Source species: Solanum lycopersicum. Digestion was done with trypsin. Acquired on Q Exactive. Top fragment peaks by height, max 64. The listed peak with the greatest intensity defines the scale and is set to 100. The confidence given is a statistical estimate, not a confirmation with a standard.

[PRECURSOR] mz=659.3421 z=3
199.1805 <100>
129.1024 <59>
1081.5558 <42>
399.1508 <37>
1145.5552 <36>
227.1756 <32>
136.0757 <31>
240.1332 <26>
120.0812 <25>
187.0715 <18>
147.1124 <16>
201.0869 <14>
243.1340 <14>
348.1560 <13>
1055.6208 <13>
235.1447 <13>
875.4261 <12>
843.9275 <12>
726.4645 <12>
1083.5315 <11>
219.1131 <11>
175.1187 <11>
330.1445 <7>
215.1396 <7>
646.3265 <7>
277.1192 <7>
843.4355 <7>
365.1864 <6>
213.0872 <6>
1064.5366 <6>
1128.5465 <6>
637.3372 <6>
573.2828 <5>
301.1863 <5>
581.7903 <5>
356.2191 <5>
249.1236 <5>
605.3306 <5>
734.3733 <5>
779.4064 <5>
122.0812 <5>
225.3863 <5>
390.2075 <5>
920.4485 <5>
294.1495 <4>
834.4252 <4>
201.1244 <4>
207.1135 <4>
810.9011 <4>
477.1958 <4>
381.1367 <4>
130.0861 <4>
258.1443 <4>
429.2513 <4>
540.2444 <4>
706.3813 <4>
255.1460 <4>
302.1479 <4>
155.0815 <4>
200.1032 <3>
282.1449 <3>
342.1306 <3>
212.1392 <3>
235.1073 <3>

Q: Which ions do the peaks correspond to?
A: 120.0812 (immonium F); 129.1024 (y1-18); 130.0861 (y1-17); 147.1124 (y1); 199.1805 (a2); 227.1756 (b2); 277.1192 (y2-17); 294.1495 (y2); 301.1863 (y3-64); 348.1560 (y3-17); 356.2191 (b3); 365.1864 (y3); 477.1958 (int EFAE); 540.2444 (int PQGEQ); 573.2828 (y10^2); 605.3306 (y11-64^2); 637.3372 (y11^2); 734.3733 (y6); 810.9011 (y14^2); 875.4261 (y15^2); 920.4485 (y8); 1081.5558 (y10-64); 1128.5465 (y10-17); 1145.5552 (y10)

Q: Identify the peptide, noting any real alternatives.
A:
#1 IIEFAEKPQGEQLQAM(+15.99)K: 0.99

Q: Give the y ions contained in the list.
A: y1, y2, y3, y6, y8, y10, y11, y14 and y15.